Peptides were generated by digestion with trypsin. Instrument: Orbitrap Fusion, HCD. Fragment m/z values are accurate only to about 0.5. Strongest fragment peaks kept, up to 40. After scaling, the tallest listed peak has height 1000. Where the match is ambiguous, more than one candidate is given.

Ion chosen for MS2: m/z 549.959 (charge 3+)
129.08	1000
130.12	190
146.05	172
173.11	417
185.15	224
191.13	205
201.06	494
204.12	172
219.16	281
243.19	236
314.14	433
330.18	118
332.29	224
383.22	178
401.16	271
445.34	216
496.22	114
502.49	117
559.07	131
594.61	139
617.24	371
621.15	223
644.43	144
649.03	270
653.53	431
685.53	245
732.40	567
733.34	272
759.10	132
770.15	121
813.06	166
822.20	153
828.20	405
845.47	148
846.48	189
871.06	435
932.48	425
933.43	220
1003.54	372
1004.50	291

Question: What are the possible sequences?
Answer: MSIEALASLDGDLKGK
How sure: almost certain

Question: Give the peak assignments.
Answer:
y2	204.12
y3	332.29
y4	445.34
y6	617.24
y7	732.40
y8	845.47
y9	932.48
y10	1003.54
y10 2+	502.49
y11 2+	559.07
y12 2+	594.61
y15 2+	759.10
b2	219.16
y1-H2O	129.08
b2-H2O	201.06
a2	191.13
b3-H2O or y3-H2O	314.14
y7 iso1	733.34
y9 iso1	933.43
y10 iso1	1004.50